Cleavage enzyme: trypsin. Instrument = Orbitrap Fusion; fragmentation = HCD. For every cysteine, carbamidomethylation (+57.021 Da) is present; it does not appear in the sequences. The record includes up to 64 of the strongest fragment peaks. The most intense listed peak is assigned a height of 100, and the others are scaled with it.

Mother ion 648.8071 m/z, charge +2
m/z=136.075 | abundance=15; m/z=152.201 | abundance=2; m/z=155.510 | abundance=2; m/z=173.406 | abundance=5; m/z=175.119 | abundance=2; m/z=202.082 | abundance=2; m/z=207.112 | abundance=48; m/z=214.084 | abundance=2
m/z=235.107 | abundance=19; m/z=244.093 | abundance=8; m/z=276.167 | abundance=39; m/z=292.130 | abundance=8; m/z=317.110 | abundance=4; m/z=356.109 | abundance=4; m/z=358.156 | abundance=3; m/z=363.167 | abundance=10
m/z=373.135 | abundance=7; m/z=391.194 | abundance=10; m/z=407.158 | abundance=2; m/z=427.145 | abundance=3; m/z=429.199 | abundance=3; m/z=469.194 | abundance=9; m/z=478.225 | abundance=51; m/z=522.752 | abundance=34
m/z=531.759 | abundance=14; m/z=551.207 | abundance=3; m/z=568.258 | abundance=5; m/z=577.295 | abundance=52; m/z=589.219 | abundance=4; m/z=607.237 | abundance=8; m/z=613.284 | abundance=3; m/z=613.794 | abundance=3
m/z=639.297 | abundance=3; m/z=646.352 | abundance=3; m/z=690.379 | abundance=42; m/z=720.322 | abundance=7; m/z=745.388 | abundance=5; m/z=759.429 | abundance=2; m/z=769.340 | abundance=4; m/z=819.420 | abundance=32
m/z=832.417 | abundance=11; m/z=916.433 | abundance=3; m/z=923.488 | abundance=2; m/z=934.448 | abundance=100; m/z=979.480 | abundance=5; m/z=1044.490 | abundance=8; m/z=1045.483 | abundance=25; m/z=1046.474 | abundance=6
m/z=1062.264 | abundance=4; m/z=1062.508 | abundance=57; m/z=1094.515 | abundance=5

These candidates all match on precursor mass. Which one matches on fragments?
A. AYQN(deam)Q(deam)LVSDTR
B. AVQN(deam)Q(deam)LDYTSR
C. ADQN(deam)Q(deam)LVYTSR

Answer: A

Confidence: 0.99
Fragment matches:
934.45,y8
1062.51,y9
577.30,y5
478.23,y4
207.11,a2
690.38,y6
276.17,y2
522.75,y9-H2O²⁺
819.42,y7
1045.48,y9-NH3
235.11,b2
136.08,Y immonium
531.76,y9²⁺
363.17,b3
391.19,y3
607.24,b5
1044.49,y9-H2O
244.09,internal QN(deam)
292.13,internal YQ
720.32,b6
373.14,internal QN(deam)Q(deam)
916.43,y8-H2O
613.28,y10²⁺
407.16,internal YQN(deam)
175.12,y1